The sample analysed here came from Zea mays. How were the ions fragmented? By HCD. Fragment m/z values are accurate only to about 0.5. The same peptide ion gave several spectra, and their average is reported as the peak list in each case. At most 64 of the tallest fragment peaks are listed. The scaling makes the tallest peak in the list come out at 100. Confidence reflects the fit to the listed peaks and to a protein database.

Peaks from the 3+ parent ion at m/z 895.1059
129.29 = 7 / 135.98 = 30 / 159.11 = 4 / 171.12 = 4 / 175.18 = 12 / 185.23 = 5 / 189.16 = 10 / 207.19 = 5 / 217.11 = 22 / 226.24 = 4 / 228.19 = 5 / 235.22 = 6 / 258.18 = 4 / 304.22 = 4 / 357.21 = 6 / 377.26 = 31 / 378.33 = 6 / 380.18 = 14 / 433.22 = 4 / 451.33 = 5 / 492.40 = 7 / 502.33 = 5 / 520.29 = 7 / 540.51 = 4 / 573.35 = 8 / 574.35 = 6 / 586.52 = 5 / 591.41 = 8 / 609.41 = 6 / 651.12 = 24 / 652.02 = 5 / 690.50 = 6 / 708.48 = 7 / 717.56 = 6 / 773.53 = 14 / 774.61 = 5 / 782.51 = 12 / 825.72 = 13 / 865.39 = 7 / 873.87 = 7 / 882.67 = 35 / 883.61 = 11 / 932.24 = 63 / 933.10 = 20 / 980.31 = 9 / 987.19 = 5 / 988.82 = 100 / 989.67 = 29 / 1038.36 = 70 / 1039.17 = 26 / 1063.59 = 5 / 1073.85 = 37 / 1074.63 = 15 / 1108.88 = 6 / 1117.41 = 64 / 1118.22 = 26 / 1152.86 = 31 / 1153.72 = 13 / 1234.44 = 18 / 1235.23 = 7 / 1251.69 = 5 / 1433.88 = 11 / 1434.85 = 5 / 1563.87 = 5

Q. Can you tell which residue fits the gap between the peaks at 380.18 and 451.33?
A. The residue matching the gap of 71.15 is alanine (A), residue mass 71.04.

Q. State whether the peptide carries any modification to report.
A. No modification to report.

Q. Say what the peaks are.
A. 988.82 [y17++]; 1038.36 [y18++]; 1117.41 [y20++]; 932.24 [y16++]; 1073.85 [y19++]; 882.67 [y15++]; 1152.86 [y21++]; 377.26 [y3]; 135.98 [immonium Y]; 651.12 [y11++]; 217.11 [b2]; 1234.44 [y22++]; 773.53 [y7]; 380.18 [b3]; 825.72 [y14++]; 175.18 [y1]; 189.16 [a2 or y3++]; 520.29 [b5-H2O]; 492.40 [y4]; 609.41 [b6]; 378.33 [y3 13C]; 774.61 [y7 13C]; 1251.69 [b12-NH3]; 451.33 [b4]; 586.52 [y10++]; 433.22 [b4-H2O]

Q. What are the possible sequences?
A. SEYASAVIVNSFDELERPALDAMR
Confidence in the match: 99%
Alternatives: none close

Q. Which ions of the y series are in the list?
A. y1, y3, y4, y7, y10, y11, y14, y15, y16, y17, y18, y19, y20, y21 and y22.

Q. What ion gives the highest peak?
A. It is y17++ at m/z 988.82: the last 17 residues (IVNSFDELERPALDAMR), charge 2+.